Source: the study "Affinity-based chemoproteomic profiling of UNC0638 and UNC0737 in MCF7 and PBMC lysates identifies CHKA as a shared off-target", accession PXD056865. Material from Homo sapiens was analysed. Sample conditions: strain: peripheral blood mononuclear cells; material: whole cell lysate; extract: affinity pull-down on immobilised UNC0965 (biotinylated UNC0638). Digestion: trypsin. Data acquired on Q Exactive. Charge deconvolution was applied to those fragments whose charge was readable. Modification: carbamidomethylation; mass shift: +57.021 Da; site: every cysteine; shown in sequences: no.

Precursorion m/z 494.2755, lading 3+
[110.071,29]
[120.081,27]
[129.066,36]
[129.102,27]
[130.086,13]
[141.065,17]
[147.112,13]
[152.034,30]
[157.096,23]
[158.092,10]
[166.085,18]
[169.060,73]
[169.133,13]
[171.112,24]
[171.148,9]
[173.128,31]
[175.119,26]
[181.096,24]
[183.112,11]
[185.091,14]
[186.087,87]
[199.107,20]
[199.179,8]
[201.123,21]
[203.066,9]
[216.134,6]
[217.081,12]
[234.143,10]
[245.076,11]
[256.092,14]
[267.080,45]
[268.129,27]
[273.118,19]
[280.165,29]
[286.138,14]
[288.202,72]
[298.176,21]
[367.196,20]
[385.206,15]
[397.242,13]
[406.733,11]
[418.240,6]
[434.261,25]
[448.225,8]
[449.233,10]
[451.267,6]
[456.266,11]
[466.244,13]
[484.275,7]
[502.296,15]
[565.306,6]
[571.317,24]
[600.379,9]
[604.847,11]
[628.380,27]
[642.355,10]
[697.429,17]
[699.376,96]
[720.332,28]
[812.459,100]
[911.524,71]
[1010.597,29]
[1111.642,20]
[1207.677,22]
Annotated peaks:
y1: 147.112
y2: 234.143
y4: 434.261
y5: 571.317
y6: 642.355
y7: 699.376
y8: 812.459
y8²⁺: 406.733
y9: 911.524
y9²⁺: 456.266
y10: 1010.597
y11: 1111.642
y12²⁺: 604.847
b2: 186.087
b3: 273.118
y1-H2O: 129.102
y1-NH3: 130.086
y2-H2O: 216.134
b2-NH3: 169.060
b3-NH3: 256.092
a2: 158.092
internal GA: 129.066
internal SP-CO: 157.096
internal LG: 171.112
internal TV-CO: 173.128
internal PT-H2O: 181.096
internal TV-H2O: 183.112
internal SP: 185.091
internal PT: 199.107
internal TV: 201.123
internal SPT-H2O: 268.129
internal PTV-H2O: 280.165
internal SPT: 286.138
internal PTV: 298.176
internal SPTV: 385.206
internal PTVV: 397.242
H immonium: 110.071
Peptide call: GQSPTVVLGAHSLSK
Confidence: 99%
Elemental formula: C64H109N19O21
Calculated mass: 1479.8045 Da
Share of listed intensity explained: 68%
Bonds covered: 12 of 14
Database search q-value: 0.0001
Protein: Granzyme K (GZMK, P49863)
Neutral mass: 1479.805 Da
Order not shown by the fragments: G1-Q2, S12-L13